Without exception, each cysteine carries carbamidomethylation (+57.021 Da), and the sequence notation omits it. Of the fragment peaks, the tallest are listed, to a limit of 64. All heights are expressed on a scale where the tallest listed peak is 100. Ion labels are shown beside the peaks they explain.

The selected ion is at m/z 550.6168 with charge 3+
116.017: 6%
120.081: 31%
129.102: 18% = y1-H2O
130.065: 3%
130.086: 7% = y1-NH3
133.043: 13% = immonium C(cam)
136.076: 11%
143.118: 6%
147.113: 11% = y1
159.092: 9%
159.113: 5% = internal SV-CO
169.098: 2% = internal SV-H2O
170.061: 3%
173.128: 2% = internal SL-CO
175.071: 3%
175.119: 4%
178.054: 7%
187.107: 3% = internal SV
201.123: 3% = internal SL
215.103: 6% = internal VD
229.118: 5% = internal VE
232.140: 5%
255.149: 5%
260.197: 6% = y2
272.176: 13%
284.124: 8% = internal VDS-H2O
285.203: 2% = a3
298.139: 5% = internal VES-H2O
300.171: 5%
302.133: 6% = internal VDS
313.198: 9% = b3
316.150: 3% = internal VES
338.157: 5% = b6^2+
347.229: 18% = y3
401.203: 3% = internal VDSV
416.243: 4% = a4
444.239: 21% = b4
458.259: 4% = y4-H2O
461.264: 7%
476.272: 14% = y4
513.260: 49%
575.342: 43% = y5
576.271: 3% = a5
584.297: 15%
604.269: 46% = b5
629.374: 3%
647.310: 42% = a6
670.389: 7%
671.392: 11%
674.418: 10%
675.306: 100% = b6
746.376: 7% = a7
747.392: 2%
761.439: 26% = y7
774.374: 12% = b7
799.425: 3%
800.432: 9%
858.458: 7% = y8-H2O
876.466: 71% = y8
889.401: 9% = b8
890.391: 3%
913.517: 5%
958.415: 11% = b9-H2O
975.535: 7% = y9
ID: RGVMCAVDSVVESLK - almost certain, 99%
Modifications: only the fixed ones; Chemical formula: C68H120N20O23S2; Calculated mass: 1648.8277 Da; Precursor mass error: +0.5 ppm; Intensity explained: 71%; Cleavages seen: 11 of 14; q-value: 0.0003; Taxon: Nematostella vectensis; Observed mass: 1648.829 Da; Residues the ladder does not order: R1-V3, S9-V10

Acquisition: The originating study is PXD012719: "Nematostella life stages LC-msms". Origin (species): Nematostella vectensis. Proteins were proteolysed with trypsin. Instrument for these spectra: Q Exactive. Note that fragments of known charge are reported as if singly charged.